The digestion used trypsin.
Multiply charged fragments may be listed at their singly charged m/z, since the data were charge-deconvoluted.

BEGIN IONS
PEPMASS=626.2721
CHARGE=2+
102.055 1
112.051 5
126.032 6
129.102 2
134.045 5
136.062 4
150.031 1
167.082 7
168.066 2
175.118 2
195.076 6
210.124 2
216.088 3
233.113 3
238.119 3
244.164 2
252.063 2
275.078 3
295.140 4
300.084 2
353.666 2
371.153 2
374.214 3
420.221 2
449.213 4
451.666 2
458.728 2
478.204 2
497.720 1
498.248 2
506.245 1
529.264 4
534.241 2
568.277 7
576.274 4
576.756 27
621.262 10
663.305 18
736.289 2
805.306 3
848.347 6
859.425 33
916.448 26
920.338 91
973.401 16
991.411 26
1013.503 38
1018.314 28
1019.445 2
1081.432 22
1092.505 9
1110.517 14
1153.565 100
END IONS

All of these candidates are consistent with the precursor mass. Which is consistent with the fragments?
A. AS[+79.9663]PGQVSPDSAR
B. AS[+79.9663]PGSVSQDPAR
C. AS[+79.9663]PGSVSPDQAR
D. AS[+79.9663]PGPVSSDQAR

D, peptide AS[+79.9663]PGPVSSDQAR.

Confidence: 0.99
Labelled peaks: 175.118 = y1; 238.119 = b3-H3PO4; 295.140 = b4-H3PO4; 374.214 = y3; 458.728 = y9++; 498.248 = y10-H2O++; 576.274 = y5; 663.305 = y6; 859.425 = y8; 916.448 = y9; 1013.503 = y10